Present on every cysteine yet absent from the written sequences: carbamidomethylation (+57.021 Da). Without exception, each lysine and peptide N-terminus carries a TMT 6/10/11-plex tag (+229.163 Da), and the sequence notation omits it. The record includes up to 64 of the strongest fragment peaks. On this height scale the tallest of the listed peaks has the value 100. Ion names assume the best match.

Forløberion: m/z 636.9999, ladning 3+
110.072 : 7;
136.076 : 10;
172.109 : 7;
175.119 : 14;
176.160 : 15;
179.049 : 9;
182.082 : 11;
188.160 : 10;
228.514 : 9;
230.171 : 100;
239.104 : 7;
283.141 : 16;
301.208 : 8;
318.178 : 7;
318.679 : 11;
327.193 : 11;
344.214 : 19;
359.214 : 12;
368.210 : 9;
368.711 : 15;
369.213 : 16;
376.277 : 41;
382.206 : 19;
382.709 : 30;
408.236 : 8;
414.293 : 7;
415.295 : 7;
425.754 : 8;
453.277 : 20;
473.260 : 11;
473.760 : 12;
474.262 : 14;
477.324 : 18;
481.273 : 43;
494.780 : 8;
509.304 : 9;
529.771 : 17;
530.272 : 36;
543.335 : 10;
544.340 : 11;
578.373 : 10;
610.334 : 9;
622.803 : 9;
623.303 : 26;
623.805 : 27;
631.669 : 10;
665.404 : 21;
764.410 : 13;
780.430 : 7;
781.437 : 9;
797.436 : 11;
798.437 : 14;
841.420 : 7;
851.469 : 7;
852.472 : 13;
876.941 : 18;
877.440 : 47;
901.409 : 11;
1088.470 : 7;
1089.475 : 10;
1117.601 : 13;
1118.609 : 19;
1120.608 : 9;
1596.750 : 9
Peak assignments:
y1: 376.277
y2: 477.324
y3: 578.373
y4: 665.404
y5: 780.430
y6: 851.469
b1: 301.208
b2: 414.293
b3: 543.335
b7 2+: 529.771
b9 2+: 622.803
y5-NH3 2+: 382.206
b5-NH3: 797.436
intact tag: 230.171
Proposed peptides:
1. ALERDEDADSTTK | 99%
PTMs: only the fixed ones | Precursor error: -3.3 ppm | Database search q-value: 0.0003 | From protein: Heat shock protein 104 (HSP104, P31539) | Organism: Saccharomyces cerevisiae

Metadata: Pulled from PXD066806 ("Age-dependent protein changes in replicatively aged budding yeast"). Origin (species): Saccharomyces cerevisiae. Sample details: strain: BY4743 (diploid); material: isolated nuclei. The digest was prepared with trypsin. Mass spectrometer used: Q Exactive.